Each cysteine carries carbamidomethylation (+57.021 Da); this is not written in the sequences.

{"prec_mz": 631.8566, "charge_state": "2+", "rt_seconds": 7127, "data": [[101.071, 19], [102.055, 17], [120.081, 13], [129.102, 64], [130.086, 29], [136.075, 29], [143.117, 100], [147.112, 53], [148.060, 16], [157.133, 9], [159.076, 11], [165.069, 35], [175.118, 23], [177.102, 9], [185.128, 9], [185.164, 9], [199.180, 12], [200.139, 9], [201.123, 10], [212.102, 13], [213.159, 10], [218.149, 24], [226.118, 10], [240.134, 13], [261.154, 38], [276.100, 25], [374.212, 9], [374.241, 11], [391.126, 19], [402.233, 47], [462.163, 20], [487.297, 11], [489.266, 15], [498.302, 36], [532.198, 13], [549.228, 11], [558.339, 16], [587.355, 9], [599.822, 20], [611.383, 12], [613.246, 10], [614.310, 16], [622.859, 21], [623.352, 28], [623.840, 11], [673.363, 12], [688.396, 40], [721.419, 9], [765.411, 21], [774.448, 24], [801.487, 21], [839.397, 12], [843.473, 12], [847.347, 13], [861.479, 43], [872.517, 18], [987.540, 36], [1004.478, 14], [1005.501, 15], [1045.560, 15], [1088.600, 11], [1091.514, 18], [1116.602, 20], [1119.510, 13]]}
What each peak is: 147.11 = y1, 218.15 = y2, 402.23 = y4, 489.27 = y5, 765.41 = y7, 498.30 = b4, 611.38 = b5, 774.45 = b6, 861.48 = b7, 1045.56 = b9, 1116.60 = b10, 129.10 = y1-H2O, 130.09 = y1-NH3, 200.14 = y2-H2O, 201.12 = y2-NH3, 1088.60 = y10-H2O, 843.47 = b7-H2O, 136.08 = imm(Y)
ID: RIIDIYSPSAK [99%]
Calculated mass: 1261.7030 Da
Precursor error: -3.5 ppm
Cleavages seen: 6 of 10
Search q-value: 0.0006
Precursor neutral mass: 1261.699 Da
Apparently also in the isolation window: M(+15.99)QDAITNVINK (2+), giving 261.15 = y2, 276.10 = b2, 374.24 = y3, 391.13 = b3, 462.16 = b4, 688.40 = y6, 872.52 = y8, 987.54 = y9

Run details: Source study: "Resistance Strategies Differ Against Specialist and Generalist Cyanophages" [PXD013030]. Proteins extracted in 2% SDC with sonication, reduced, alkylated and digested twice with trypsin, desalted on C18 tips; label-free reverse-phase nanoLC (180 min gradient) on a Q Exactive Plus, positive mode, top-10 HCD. Sample details: organism: Synechococcus; treatment: cyanophage infection. The peptides result from digestion with trypsin. The data were collected using HCD fragmentation.